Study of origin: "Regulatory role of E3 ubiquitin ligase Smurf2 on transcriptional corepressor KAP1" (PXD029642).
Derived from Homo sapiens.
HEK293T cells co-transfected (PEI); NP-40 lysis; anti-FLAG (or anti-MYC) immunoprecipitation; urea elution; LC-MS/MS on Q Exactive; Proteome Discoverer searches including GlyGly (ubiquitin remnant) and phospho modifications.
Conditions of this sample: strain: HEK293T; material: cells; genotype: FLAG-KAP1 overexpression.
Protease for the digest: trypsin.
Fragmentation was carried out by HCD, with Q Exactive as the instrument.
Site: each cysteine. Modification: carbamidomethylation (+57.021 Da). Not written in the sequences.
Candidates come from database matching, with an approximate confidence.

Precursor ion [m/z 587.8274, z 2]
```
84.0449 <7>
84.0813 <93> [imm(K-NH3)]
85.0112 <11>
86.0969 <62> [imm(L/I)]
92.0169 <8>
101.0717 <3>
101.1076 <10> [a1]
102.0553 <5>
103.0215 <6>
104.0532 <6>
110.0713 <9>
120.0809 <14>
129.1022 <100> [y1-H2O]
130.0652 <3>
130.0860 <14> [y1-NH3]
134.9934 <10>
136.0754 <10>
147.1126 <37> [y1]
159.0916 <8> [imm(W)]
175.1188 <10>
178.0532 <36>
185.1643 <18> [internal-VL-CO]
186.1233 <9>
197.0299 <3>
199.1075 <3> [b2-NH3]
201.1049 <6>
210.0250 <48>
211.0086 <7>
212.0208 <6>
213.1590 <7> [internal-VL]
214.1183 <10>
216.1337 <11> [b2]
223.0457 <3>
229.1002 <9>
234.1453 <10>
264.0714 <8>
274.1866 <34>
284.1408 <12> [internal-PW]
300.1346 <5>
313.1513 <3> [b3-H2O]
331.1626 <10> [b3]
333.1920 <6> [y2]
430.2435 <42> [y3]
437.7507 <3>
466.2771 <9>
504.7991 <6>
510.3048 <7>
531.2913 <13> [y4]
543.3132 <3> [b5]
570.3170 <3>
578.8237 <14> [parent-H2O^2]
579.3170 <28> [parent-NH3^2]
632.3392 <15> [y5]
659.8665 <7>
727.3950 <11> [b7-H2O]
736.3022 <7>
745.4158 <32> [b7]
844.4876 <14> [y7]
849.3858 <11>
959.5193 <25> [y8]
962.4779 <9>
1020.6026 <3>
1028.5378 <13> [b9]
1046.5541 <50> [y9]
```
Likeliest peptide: KSDVLTTPWK
P(correct): 99%
Other candidates: n/a
Formula: C54H87N13O16 | Calculated mass: 1173.6394 Da | Mass error: +0.7 ppm | Share of listed intensity explained: 64% | Protein's organism: Homo sapiens | Residues the ladder does not order: V4-L5